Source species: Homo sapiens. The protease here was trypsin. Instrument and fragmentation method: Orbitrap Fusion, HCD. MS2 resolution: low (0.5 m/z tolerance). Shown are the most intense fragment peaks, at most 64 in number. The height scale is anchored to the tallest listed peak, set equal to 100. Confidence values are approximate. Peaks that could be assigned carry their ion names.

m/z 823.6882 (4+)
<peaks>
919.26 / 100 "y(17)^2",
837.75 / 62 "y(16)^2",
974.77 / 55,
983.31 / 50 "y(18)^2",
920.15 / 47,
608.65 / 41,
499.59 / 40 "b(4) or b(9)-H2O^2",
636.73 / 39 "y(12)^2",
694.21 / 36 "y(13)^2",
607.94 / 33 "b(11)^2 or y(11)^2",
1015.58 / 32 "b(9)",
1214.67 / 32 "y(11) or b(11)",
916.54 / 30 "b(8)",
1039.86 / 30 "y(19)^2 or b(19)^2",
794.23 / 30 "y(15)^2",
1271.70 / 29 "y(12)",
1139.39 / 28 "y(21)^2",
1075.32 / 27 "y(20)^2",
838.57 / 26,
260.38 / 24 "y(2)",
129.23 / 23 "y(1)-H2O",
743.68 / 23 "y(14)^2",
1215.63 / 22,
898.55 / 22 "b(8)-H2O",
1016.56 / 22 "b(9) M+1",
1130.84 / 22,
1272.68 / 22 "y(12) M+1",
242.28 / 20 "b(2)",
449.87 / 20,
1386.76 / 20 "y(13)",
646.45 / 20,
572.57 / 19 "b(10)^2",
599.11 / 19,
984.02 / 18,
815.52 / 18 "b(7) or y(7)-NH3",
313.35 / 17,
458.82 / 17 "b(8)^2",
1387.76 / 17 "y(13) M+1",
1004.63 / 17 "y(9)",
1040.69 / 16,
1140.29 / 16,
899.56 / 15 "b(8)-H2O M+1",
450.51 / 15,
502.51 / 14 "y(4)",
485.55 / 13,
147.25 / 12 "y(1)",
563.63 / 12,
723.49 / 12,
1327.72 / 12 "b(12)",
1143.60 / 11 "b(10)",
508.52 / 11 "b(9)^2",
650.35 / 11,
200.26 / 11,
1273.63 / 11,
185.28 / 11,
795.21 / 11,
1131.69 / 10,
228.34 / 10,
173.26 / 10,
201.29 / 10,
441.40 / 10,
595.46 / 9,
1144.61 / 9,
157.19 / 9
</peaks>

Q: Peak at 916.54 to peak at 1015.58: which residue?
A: The gap comes to 99.04. The residue that fits is valine (V), residue mass 99.07.

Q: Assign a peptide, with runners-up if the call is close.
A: KLQESTQTVQALQYSTVDGPLTASKDLEIK (99%)